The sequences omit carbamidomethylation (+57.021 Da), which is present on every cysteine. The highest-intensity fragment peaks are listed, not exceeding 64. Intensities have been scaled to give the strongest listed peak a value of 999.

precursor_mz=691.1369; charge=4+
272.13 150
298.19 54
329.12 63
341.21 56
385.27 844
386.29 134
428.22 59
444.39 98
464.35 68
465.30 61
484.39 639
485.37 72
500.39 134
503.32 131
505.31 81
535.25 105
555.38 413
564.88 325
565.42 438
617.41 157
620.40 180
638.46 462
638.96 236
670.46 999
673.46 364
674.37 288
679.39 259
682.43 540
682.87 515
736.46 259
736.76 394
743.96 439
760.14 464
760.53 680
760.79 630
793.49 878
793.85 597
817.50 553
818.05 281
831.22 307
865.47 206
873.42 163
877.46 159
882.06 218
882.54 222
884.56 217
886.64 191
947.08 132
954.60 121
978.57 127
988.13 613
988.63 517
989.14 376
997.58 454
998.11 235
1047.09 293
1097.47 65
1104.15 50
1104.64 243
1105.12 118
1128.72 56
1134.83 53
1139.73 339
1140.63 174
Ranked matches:
1. LNVHLPLVLEFFDKPETVDAVLPR (0.99)
Calculated mass: 2760.5214 Da
Error: -1.1 ppm
Matched intensity: 48%
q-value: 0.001
Stretches of unproven order: L1-H4, L5-L7, L9-E10, F12-V18, P23-R24
Annotated peaks:
- y6, 670.46
- b21(3+), 793.49
- y3, 385.27
- b13-H2O(2+) or b20(3+), 760.53
- y4, 484.39
- y17(2+), 988.13
- y14(2+), 817.50
- b11(2+), 638.46
- y13(2+), 743.96
- y5, 555.38
- b19(3+), 736.76
- b20(2+), 1139.73
- b10(2+), 564.88
- b22(3+), 831.22
- y15(2+) or b15(2+), 882.06
- b8, 886.64
- y2, 272.13
- b9(2+) or y9(2+), 500.39
- y3 13C, 386.29
- y4 13C, 485.37
- b4, 464.35
- b10, 1128.72
- b19(2+), 1104.15

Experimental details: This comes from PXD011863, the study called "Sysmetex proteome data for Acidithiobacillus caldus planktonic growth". The biological material was derived from Acidithiobacillus caldus. Sample details: material: planktonic cells. Digestion: trypsin. Instrument used: LTQ Orbitrap Elite. The fragment scans are low resolution (about ±0.5 m/z).